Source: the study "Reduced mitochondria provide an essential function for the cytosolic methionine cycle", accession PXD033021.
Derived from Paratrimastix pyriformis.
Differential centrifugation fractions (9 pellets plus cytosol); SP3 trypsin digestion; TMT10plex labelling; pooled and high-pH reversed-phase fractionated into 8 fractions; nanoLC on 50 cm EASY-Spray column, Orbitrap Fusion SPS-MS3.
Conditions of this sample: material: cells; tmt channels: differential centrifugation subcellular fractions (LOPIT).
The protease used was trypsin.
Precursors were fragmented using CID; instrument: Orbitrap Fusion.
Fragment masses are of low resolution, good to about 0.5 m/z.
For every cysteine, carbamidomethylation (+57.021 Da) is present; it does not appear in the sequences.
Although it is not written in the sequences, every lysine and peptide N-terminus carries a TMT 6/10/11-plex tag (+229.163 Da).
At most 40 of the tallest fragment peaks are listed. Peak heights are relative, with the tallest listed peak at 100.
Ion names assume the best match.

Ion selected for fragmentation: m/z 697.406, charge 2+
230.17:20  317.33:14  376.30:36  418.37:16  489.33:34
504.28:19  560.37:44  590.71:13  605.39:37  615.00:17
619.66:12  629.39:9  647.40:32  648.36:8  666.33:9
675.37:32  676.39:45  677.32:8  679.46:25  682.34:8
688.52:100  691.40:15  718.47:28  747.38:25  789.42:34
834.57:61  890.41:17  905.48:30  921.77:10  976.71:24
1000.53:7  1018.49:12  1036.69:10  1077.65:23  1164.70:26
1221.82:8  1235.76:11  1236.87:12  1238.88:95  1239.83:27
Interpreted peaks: [(317.33, "b1"), (376.30, "y1"), (418.37, "b2"), (489.33, "b3"), (504.28, "y2"), (560.37, "b4"), (605.39, "y3"), (629.39, "b5-H2O"), (647.40, "b5"), (648.36, "b5 isotope"), (676.39, "y4"), (677.32, "y4 isotope"), (688.52, "p-H2O^2"), (718.47, "b6"), (747.38, "y5"), (789.42, "b7"), (834.57, "y6"), (890.41, "b8"), (905.48, "y7"), (976.71, "y8"), (1000.53, "b9-H2O"), (1018.49, "b9"), (1077.65, "y9")]
Candidate: STAASAATQK
Match probability: 99%
PTMs: only the fixed ones | Molecular formula: C53[13C]8H106N14[15N]2O20 | Share of listed intensity explained: 66% | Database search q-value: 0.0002 | Protein match: E3 ubiquitin-protein ligase HERC2 (PAPYR_6903, A0ABQ8UH86) | Position in protein: 3037-3046 | Order taken from the database: none